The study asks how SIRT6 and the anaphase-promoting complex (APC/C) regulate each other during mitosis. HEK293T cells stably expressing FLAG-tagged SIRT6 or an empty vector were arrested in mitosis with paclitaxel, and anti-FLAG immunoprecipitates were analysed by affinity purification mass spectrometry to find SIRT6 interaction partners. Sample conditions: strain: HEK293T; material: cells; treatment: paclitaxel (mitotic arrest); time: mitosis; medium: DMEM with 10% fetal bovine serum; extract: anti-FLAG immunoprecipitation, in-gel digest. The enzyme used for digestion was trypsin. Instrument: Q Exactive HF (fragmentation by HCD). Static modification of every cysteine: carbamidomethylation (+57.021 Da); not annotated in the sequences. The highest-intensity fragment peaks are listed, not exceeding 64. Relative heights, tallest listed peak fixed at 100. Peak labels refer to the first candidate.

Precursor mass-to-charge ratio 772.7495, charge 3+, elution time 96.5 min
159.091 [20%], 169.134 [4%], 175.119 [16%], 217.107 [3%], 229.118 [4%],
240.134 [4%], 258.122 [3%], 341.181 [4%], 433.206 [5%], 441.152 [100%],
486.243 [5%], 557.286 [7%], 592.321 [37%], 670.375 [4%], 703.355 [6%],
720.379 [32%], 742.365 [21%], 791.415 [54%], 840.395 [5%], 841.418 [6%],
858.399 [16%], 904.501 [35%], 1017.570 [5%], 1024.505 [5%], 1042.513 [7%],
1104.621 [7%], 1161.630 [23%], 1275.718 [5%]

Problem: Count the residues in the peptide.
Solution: Residues: 22.

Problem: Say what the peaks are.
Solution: imm. W (159.091), y1 (175.119), b2 (229.118), WA internal (258.122), y5 (592.321), y6-NH3 (703.355), y6 (720.379), y7 (791.415), b8-H2O (840.395), b8 (858.399), y8 (904.501), b10-H2O (1024.505), b10 (1042.513), y10 (1104.621), y11 (1161.630)

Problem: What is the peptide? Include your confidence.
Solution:
  LDWATAEALALGSLLAQGFNVR | 99%

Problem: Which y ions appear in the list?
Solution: y1, y5, y6, y7, y8, y10 and y11.

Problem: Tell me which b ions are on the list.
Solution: b2, b8 and b10.

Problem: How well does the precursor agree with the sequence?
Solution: m/z (calc) = 772.7497; error = -0.3 ppm.